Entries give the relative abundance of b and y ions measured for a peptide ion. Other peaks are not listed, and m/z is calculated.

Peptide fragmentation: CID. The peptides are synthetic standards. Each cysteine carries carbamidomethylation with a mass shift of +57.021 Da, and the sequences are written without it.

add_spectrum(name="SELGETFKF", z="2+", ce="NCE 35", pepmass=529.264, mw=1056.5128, MZ=[166.09, 217.08, 294.18, 330.17, 387.19, 421.23, 441.25, 446.72, 485.75, 516.23, 542.30, 617.28, 671.34, 728.36, 764.35, 841.45, 892.44], intensity=[200, 550, 150, 190, 40, 250, 100, 160, 20, 190, 190, 70, 80, 720, 280, 1000, 590], assignment=["y1", "b2", "y2", "b3", "b4", "y7++", "y3", "b8++", "y8++", "b5", "y4", "b6", "y5", "y6", "b7", "y7", "b8"])

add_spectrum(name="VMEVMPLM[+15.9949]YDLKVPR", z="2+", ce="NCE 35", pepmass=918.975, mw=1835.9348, MZ=[272.17, 360.16, 371.24, 459.23, 499.34, 519.28, 575.82, 590.27, 612.42, 624.34, 687.32, 689.86, 727.45, 739.40, 783.39, 800.40, 803.92, 831.92, 869.44, 890.51, 947.44, 1037.54, 1110.50, 1150.63, 1225.53, 1247.68, 1338.61, 1378.72, 1466.71, 1477.79, 1565.78, 1606.83, 1662.83], intensity=[88, 154, 99, 121, 55, 11, 22, 77, 286, 242, 22, 264, 121, 176, 22, 33, 176, 33, 33, 209, 33, 55, 33, 44, 77, 1000, 44, 275, 55, 33, 165, 22, 22], assignment=["y2", "b3", "y3", "b4", "y4", "y8++", "y9++", "b5", "y5", "y10++", "b6", "y11++", "y6", "y12++", "b13++", "b7", "y13++", "b14++", "y14++", "y7", "b8", "y8", "b9", "y9", "b10", "y10", "b11", "y11", "b12", "y12", "b13", "y13", "b14"])

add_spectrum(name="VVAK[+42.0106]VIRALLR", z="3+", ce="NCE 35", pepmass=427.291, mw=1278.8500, MZ=[199.14, 371.26, 404.77, 420.79, 505.85, 541.36, 590.90], intensity=[70, 10, 10, 10, 30, 1000, 60], assignment=["b2", "y6++", "b7++", "y7++", "y8++", "y9++", "y10++"])

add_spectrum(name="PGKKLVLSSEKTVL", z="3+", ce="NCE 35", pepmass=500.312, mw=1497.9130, MZ=[155.08, 231.17, 283.18, 312.22, 332.22, 338.70, 368.76, 382.21, 411.27, 412.27, 438.76, 455.79, 460.31, 488.29, 520.31, 524.36, 544.83, 584.36, 589.36, 608.88, 623.42, 634.88, 672.93, 676.39, 684.42, 701.44, 736.51, 763.42, 823.54, 876.50, 1039.61], intensity=[20, 30, 40, 140, 20, 30, 720, 20, 80, 260, 60, 130, 60, 660, 70, 50, 60, 370, 70, 50, 180, 220, 40, 200, 1000, 180, 80, 290, 20, 60, 20], assignment=["b2", "y2", "b3", "b6++", "y3", "y6++", "b7++", "y7++", "b4", "b8++", "y8++", "b9++", "y4", "y9++", "b10++", "b5", "y10++", "b11++", "y5", "y11++", "b6", "b12++", "y12++", "y6", "b13++", "y13++", "b7", "y7", "b8", "y8", "b10"])

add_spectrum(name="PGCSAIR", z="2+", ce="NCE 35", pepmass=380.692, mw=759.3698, MZ=[155.08, 175.12, 223.64, 288.20, 303.66, 315.11, 332.17, 359.24, 402.14, 446.27, 473.18, 586.27, 606.30, 663.32], intensity=[250, 190, 20, 130, 200, 390, 90, 270, 60, 610, 70, 90, 780, 1000], assignment=["b2", "y1", "y4++", "y2", "y5++", "b3", "y6++", "y3", "b4", "y4", "b5", "b6", "y5", "y6"])

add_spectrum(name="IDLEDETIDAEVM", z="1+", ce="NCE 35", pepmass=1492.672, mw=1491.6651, MZ=[586.27, 715.31, 778.37, 816.36, 907.41, 929.45, 1022.43, 1044.47, 1115.51, 1151.48, 1244.55, 1264.56, 1343.62], intensity=[20, 30, 10, 110, 20, 270, 20, 220, 300, 10, 800, 10, 1000], assignment=["b5", "b6", "y7", "b7", "y8", "b8", "y9", "b9", "b10", "y10", "b11", "y11", "b12"])

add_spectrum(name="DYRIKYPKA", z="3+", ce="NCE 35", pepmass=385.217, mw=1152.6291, MZ=[218.15, 239.64, 279.10, 303.68, 315.20, 338.69, 360.23, 420.22, 435.20, 438.28, 468.75, 478.27, 519.81, 532.80, 548.28, 606.36, 676.38, 839.44], intensity=[250, 312, 62, 125, 937, 125, 62, 875, 312, 375, 625, 1000, 187, 937, 437, 62, 312, 125], assignment=["y2", "y4++", "b2", "y5++", "y3", "b5++", "y6++", "b6++", "b3", "y7++", "b7++", "y4", "y8++", "b8++", "b4", "y5", "b5", "b6"])

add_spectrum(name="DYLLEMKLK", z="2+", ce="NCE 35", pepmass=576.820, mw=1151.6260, MZ=[260.20, 279.10, 381.23, 388.29, 392.18, 437.78, 505.27, 519.33, 634.31, 648.37, 761.46, 765.35, 874.54, 893.44, 1006.53], intensity=[70, 490, 20, 60, 390, 330, 90, 850, 100, 630, 1000, 70, 540, 40, 150], assignment=["y2", "b2", "y6++", "y3", "b3", "y7++", "b4", "y4", "b5", "y5", "y6", "b6", "y7", "b7", "b8"])

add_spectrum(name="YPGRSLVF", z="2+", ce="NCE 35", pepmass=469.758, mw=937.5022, MZ=[166.09, 261.12, 265.15, 311.19, 337.68, 378.24, 387.22, 388.23, 474.25, 561.28, 621.37, 674.36, 678.39, 773.43, 775.45], intensity=[330, 60, 130, 20, 60, 50, 940, 1000, 20, 20, 10, 290, 320, 810, 180], assignment=["y1", "b2", "y2", "y5++", "b6++", "y3", "b7++", "y7++", "b4", "b5", "y5", "b6", "y6", "b7", "y7"])